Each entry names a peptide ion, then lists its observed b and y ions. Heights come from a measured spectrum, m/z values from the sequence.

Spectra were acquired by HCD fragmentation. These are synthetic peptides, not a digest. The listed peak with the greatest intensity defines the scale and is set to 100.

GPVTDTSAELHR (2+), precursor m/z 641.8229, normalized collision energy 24
[1128.5643,34] [y(10)],
[1029.4960,100] [y(9)],
[928.4483,70] [y(8)],
[813.4213,71] [y(7)],
[729.3414,26] [b(8)],
[571.2722,45] [b(6)],
[554.3045,23] [y(4)],
[515.2516,70] [y(9)^2+],
[470.2245,30] [b(5)],
[355.1976,29] [b(4)],
[312.1779,16] [y(2)],
[254.1499,59] [b(3)],
[175.1190,43] [y(1)],
[155.0815,71] [b(2)]

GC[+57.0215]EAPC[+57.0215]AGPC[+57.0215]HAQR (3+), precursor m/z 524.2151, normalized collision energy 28
[896.4155,9] [y(8)],
[825.3784,5] [y(7)],
[768.3570,6] [y(6)],
[677.2930,36] [y(12)^2+],
[612.7717,35] [y(11)^2+],
[577.2531,100] [y(10)^2+],
[528.7267,4] [y(9)^2+],
[418.1391,7] [b(4)],
[347.1020,13] [b(3)],
[218.0594,34] [b(2)],
[175.1190,3] [y(1)]

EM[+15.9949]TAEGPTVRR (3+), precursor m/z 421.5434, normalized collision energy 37
[885.4901,1] [y(8)],
[814.4530,2] [y(7)],
[685.4104,6] [y(6)],
[628.3889,3] [y(5)],
[531.3362,3] [y(4)],
[493.7725,34] [y(9)^2+],
[443.2487,53] [y(8)^2+],
[430.2885,2] [y(3)],
[407.7301,40] [y(7)^2+],
[343.2088,100] [y(6)^2+],
[331.2201,2] [y(2)],
[314.6981,14] [y(5)^2+],
[277.0853,2] [b(2)],
[266.1717,1] [y(4)^2+],
[215.6479,1] [y(3)^2+],
[175.1190,34] [y(1)]

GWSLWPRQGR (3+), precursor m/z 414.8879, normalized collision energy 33
[799.4322,1] [y(6)],
[613.3528,6] [y(5)],
[593.3174,1] [y(9)^2+],
[500.2778,100] [y(8)^2+],
[456.7617,12] [y(7)^2+],
[444.2242,1] [b(4)],
[442.2323,1] [b(7)^2+],
[400.2197,16] [y(6)^2+],
[360.1990,3] [y(3)],
[331.1401,1] [b(3)],
[307.1801,15] [y(5)^2+],
[244.1080,11] [b(2)],
[232.1404,1] [y(2)],
[175.1190,12] [y(1)]